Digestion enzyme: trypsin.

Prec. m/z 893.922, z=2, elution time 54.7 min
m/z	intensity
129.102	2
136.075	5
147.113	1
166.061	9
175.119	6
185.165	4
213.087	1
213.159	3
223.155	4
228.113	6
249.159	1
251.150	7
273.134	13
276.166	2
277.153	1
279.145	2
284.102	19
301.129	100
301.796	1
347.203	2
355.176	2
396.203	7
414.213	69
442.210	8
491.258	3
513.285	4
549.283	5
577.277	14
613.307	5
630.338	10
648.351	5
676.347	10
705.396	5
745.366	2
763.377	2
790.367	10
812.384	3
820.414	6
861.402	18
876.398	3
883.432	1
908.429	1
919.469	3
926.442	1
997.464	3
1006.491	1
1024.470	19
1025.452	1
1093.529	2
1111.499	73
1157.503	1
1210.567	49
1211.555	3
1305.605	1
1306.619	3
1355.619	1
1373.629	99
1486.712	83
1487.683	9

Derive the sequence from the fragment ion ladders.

Taking the precursor at m/z 893.922 with its charge of 2+, we get a neutral mass of 1785.829 Da.

For the y series, read from the C-terminus and start from water plus a proton (19.018):
y1 175.119: +156.101 = R
y2 276.166: +101.047 = T
y3 347.203: +71.037 = A
y5 630.338: +283.135 = possibly P + W (order not shown)
y6 790.367: +160.029 = C(+57.02)
y7 861.402: +71.035 = A
y8 1024.470: +163.068 = Y
y9 1111.499: +87.029 = S
y10 1210.567: +99.068 = V
y11 1373.629: +163.062 = Y
y12 1486.712: +113.083 = L/I
From the last y ion up to MH+: 300.12 = possibly H + Y, or N + W (order not shown)

Take a proton (1.007) as the start and read the b series from the N-terminus:
b2 301.129: +300.122 = possibly H + Y, or N + W (order not shown)
b3 414.213: +113.084 = L/I
b4 577.277: +163.064 = Y
b5 676.347: +99.070 = V
b6 763.377: +87.030 = S
b7 926.442: +163.065 = Y
b9 1157.503: +231.061 = possibly A + C(+57.02) (order not shown)

The steps fix <gap 300.122>LYVSYAC(cam)<gap 283.135>ATR, where a mass stands for residues that they leave open. L is written for L/I.

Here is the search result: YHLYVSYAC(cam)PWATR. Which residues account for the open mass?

Gap 300.122 -> YH (300.122)
Gap 283.135 -> PW (283.132)
The peptide's calculated mass is 1785.830 Da.

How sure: 0.99
What each peak is:
175.119 y1
276.166 y2
347.203 y3
630.338 y5
790.367 y6
861.402 y7
1024.470 y8
1111.499 y9
1210.567 y10
1373.629 y11
1486.712 y12
812.384 y13 2+
301.129 b2
414.213 b3
577.277 b4
676.347 b5
763.377 b6
926.442 b7
1157.503 b9
613.307 y5-NH3
1355.619 y11-H2O
396.203 b3-H2O
745.366 b6-H2O
908.429 b7-H2O
273.134 a2
549.283 a4
648.351 a5
223.155 internal-HL-CO
249.159 internal-LY-CO
251.150 internal-HL
277.153 internal-LY
355.176 internal-PWA
513.285 internal-HLYV
136.075 immonium Y